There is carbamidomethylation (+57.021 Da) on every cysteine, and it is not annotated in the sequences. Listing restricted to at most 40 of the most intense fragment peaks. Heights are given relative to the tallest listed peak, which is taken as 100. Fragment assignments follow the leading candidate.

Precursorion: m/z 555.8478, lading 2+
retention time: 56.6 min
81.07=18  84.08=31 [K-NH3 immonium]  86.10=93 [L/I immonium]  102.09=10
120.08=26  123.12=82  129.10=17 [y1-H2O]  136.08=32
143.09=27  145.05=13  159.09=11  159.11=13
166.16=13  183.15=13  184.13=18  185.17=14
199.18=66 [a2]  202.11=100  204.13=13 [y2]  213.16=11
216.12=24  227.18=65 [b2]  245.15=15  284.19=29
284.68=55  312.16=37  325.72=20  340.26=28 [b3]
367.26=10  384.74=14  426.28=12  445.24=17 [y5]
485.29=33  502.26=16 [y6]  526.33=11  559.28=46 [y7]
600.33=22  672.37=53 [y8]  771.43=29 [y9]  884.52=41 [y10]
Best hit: IILVIGGPGSGK
Probability: 99%
Chemical formula: C51H91N13O14; Calculated monoisotopic mass: 1109.6808 Da; Error: +0.2 ppm; Protein match: Adenylate kinase isoenzyme 5 (Ak5, Q920P5); Protein positions: 134-145; Measured neutral mass: 1109.681 Da

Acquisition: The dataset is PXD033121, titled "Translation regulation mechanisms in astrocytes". The sample was taken from Mus musculus. Peptides were produced with trypsin as the protease. Spectra were recorded on Q Exactive HF using HCD fragmentation.